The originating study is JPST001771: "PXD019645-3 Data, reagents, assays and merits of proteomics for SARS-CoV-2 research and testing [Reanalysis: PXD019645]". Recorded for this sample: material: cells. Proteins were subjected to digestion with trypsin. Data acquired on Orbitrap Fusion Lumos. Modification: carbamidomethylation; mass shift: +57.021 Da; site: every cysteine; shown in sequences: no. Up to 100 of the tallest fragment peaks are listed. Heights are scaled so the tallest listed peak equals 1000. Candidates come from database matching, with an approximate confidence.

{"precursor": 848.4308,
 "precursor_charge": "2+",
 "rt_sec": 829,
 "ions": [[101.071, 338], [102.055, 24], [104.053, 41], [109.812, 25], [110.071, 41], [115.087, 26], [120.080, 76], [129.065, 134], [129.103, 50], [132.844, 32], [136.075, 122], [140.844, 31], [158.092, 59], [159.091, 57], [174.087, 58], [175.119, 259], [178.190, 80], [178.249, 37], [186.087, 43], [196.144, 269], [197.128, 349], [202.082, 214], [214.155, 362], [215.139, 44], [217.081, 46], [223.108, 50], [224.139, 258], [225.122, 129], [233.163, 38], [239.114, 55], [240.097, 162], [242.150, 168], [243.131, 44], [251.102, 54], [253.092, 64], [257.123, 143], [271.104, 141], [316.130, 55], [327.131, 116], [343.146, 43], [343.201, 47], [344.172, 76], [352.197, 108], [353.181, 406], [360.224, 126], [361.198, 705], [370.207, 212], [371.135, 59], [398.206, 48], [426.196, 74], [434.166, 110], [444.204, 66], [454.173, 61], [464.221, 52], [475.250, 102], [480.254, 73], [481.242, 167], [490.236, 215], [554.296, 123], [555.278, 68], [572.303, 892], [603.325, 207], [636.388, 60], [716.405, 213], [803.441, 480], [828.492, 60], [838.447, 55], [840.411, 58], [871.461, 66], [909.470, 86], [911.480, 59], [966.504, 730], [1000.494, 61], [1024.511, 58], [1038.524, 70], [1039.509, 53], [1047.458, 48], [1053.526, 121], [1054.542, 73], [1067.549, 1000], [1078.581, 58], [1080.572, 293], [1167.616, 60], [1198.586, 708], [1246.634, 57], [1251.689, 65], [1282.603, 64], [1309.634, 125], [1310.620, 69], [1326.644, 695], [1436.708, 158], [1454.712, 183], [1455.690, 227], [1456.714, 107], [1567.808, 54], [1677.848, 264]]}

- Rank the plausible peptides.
    QLQQMTYSLIEWR: 0.99

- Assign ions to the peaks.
  175.119 y(1) | 361.198 y(2) | 490.236 y(3) | 603.325 y(4) | 716.405 y(5) | 803.441 y(6) | 966.504 y(7) | 1067.549 y(8) | 1198.586 y(9) | 1326.644 y(10) | 1454.712 y(11) | 242.150 b(2) | 370.207 b(3) | 158.092 y(1)-NH3 | 344.172 y(2)-NH3 | 1309.634 y(10)-NH3 | 1436.708 y(11)-H2O | 224.139 b(2)-H2O | 225.122 b(2)-NH3 | 352.197 b(3)-H2O | 353.181 b(3)-NH3 | 480.254 b(4)-H2O | 481.242 b(4)-NH3 | 101.071 a(1) | 214.155 a(2) | 215.139 IE-CO internal | 223.108 YS-CO internal | 243.131 IE internal | 251.102 YS internal | 257.123 QQ internal | 316.130 EW internal | 102.055 imm(E) | 104.053 imm(M) | 136.075 imm(Y) | 159.091 imm(W)

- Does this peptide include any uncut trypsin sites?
  None.

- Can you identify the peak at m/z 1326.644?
  m/z 1326.644 corresponds to y(10), i.e. the last 10 residues (QMTYSLIEWR), charge 1+.